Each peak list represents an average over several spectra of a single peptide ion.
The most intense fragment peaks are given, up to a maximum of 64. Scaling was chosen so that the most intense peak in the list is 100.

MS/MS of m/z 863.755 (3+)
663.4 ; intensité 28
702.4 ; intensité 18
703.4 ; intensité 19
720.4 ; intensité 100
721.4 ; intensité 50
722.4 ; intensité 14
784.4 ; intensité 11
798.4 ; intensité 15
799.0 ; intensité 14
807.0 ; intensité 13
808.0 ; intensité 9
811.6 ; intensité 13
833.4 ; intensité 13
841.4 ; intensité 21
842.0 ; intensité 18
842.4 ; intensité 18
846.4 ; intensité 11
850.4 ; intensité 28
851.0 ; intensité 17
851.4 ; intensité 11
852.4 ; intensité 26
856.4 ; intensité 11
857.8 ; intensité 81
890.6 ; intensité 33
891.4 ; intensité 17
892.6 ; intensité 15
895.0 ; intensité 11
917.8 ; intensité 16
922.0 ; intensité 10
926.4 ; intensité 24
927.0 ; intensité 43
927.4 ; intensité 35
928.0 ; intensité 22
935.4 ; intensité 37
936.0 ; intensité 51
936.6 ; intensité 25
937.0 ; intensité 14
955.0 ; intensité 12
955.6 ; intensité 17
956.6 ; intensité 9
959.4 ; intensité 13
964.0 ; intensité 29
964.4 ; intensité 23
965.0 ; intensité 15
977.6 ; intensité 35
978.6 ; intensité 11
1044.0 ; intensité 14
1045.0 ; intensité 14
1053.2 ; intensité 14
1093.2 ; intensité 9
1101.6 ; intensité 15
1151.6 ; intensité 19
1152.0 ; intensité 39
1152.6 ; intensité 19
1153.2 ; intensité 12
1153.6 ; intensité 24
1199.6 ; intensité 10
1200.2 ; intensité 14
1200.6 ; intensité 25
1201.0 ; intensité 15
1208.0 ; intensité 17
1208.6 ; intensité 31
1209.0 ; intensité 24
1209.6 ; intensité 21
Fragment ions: y5 = 663.4 | y6 +G = 720.4 | y8 +GL = 890.6 | y9 +S = 977.6 | b15++ = 807.0 | b18++ +SGL = 935.4 | b22++ = 1152.0 | y6-NH3 = 703.4 | b7-H2O = 784.4 | precursor-H2O+++ = 857.8 | y6 13C = 721.4 | y8 13C = 891.4 | y9 13C = 978.6
Best candidate: NSDGIWEVHGIASFVSGLGC[+57.0215]NTIR 0.90
PTMs: carbamidomethylation on C20
Bonds covered: 5 of 23
Residues the ladder does not order: N1-V15, G17-L18, C20-T22, I23-R24

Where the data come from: Sampled organism(s): Danio rerio. Fragmentation = CID. Fragments were measured at unit resolution, so match them within 0.5 m/z.